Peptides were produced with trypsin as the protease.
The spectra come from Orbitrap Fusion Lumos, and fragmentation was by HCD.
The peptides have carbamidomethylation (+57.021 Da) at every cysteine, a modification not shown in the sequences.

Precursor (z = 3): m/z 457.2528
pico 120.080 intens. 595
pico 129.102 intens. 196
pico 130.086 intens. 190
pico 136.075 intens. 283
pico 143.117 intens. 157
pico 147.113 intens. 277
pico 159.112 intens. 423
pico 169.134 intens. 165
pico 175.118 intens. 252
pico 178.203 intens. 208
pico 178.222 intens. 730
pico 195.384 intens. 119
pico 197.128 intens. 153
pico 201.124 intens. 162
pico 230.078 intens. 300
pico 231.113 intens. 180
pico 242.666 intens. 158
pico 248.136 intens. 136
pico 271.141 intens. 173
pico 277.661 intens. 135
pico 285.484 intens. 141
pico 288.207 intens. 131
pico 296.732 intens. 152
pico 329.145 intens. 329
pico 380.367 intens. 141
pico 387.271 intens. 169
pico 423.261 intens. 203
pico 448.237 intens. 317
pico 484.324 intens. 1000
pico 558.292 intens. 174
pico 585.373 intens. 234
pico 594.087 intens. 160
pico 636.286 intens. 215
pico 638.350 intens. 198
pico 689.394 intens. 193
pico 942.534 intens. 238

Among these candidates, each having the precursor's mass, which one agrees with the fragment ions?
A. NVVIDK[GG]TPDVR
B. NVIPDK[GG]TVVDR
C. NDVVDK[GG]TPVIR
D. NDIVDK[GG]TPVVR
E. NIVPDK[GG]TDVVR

C - NDVVDK[GG]TPVIR.

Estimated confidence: firm, 99%
Annotated peaks: 175.118 y(1) | 288.207 y(2) | 387.271 y(3) | 484.324 y(4) | 242.666 y(4) 2+ | 585.373 y(5) | 942.534 y(7) | 230.078 b(2) | 329.145 b(3) | 558.292 VDK[GG]T internal